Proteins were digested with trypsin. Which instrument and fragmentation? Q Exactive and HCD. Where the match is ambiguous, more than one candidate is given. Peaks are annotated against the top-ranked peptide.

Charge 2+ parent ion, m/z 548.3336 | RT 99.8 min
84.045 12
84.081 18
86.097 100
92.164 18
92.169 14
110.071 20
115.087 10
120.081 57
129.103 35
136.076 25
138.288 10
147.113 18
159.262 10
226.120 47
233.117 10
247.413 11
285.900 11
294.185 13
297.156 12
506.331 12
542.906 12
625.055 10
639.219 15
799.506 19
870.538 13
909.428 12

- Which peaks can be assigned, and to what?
  147.11 y1+ +K, 294.19 y2+ +F, 506.33 y4+ +LV, 799.51 y7+ +PPV, 870.54 y8+ +A, 226.12 b2+ +PQ, 297.16 b3+ +A, 129.10 y1-H2O+, 84.05 Q-NH3 immonium, 84.08 K-NH3 immonium, 86.10 L/I immonium, 120.08 F immonium

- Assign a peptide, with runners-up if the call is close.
  PQAPPVLVFK [confident]

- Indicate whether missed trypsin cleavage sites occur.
  None present.

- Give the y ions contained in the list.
  y1, y2, y4, y7 and y8.

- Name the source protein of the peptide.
  Aspartate aminotransferase, cytoplasmic (Got1, P05201), residues 11 to 20.

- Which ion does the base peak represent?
  At m/z 86.097: L/I immonium, corresponding to the immonium ion of leucine or isoleucine.